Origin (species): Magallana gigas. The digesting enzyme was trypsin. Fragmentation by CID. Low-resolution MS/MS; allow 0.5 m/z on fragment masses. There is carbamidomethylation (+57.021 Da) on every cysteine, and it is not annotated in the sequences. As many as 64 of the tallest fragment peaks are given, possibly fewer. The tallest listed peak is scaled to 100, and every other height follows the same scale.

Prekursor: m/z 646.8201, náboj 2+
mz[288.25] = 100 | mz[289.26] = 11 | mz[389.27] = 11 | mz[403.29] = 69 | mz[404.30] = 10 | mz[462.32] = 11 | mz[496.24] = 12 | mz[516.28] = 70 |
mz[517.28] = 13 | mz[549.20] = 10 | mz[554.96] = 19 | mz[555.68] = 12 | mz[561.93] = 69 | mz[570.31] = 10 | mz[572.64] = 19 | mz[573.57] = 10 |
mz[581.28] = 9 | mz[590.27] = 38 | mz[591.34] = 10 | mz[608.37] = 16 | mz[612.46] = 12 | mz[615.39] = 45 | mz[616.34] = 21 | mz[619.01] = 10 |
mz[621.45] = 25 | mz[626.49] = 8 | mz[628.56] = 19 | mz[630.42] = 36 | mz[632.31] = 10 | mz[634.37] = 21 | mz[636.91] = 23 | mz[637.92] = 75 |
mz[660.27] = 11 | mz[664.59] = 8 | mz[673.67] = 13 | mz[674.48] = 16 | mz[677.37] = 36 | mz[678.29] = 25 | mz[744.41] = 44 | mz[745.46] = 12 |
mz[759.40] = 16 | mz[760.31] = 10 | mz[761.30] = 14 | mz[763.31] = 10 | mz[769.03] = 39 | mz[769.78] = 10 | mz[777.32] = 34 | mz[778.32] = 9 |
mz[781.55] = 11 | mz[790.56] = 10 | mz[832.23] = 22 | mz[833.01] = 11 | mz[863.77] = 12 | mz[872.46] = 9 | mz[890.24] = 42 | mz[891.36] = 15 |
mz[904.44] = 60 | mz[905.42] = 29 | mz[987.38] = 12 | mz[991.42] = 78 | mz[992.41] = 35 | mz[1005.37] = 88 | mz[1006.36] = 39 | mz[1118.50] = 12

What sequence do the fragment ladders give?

The precursor is at m/z 646.8201, its charge is 2+, and its neutral mass is 1291.626 Da.

Stepping through the y ions from the C-terminus, beginning from water plus a proton (19.018):
y2 288.25: +269.23 = a mass that would fit L/I + R
y3 403.29: +115.04 = D
y4 516.28: +112.99 = L/I
y5 615.39: +99.11 = V
y6 744.41: +129.02 = E
y7 904.44: +160.03 = C(+57.02)
y8 991.42: +86.98 = S
Whole peptide (MH+) minus the last y ion: 301.21 = a mass that would fit D + W

The b series is read from the N-terminus and starts from a proton (1.007):
b? 389.27: +388.26 = an unread stretch
b? 549.20: +159.93 = C(+57.02)
b? 777.32: +228.12 = a mass that would fit D + L/I, or E + V, or M + P, or N + N
b? 1005.37: +228.05 = a mass that would fit D + L/I, or E + V, or M + P, or N + N
b? 1118.50: +113.13 = L/I
The last b ion falls 156.12 short of MH+ minus water, which corresponds to R

Putting the steps together: (301.21 Da)SCEVLDLR. This is not a full sequence. L is written for L/I.

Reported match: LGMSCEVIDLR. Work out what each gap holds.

The gap of 301.21 is LGM, calculated 301.146.
Total: 1291.626 Da calculated, 1291.626 Da from the precursor.

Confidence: 0.99
Peaks accounted for: 288.25 [y2], 389.27 [b4], 403.29 [y3], 404.30 [y3 iso1], 496.24 [y8++], 516.28 [y4], 517.28 [y4 iso1], 549.20 [b5], 561.93 [y9++], 590.27 [y10++], 615.39 [y5], 616.34 [y5 iso1], 637.92 [p-H2O++], 660.27 [b6-H2O], 744.41 [y6], 745.46 [y6 iso1], 759.40 [b7-H2O], 760.31 [b7-H2O iso1], 777.32 [b7], 778.32 [b7 iso1], 872.46 [b8-H2O], 904.44 [y7], 905.42 [y7 iso1], 987.38 [b9-H2O], 991.42 [y8], 992.41 [y8 iso1], 1005.37 [b9], 1006.36 [b9 iso1], 1118.50 [b10]